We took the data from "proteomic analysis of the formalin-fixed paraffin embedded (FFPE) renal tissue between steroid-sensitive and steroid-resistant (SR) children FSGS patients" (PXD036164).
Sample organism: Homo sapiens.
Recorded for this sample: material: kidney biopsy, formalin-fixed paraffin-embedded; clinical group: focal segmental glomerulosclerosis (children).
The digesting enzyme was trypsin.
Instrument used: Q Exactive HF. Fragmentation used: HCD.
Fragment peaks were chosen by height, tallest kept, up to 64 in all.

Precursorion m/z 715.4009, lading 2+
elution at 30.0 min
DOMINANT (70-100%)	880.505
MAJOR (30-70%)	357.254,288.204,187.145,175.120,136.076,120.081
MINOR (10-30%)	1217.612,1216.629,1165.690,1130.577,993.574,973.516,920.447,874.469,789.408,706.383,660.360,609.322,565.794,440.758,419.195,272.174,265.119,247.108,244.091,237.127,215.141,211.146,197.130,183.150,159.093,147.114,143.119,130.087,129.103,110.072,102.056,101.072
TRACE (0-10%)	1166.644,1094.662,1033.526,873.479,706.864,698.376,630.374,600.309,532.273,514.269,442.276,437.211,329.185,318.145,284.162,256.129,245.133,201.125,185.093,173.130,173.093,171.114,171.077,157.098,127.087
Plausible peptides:
1. YTATLPNQVGIPR 99%
Modified residues: none; Formula: C64H104N18O19; Calculated mass: 1428.7725 Da; Mass error: +10.3 ppm; Explained intensity: 32%; Bonds covered: 6 of 12; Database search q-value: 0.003; Protein: WD repeat-containing protein 72 (WDR72, Q3MJ13); Location: 874-886; Organism: Homo sapiens; Precursor neutral mass: 1428.787 Da; Order taken from the database: Y1-T2, A3-T4, P6-V9, G10-I11
Peak annotations: y1 175.120, y2 272.174, y4 442.276, y8 880.505, y8^2 440.758, y9 993.574, y11 1165.690, b2 265.119, b4 437.211, b2-H2O 247.108, b3-H2O 318.145, b4-H2O 419.195, b5-H2O 532.273, a2 237.127, precursor-H2O^2 706.383, Imm-Q 101.072, Imm-Y 136.076
Looks chimeric with: ITSPLMEPSSIEK/2 at m/z 716.38, with y1 147.114, b2 215.141, y6 660.360, y7 789.408, y8 920.447, y9 1033.526, y10 1130.577, y11 1217.612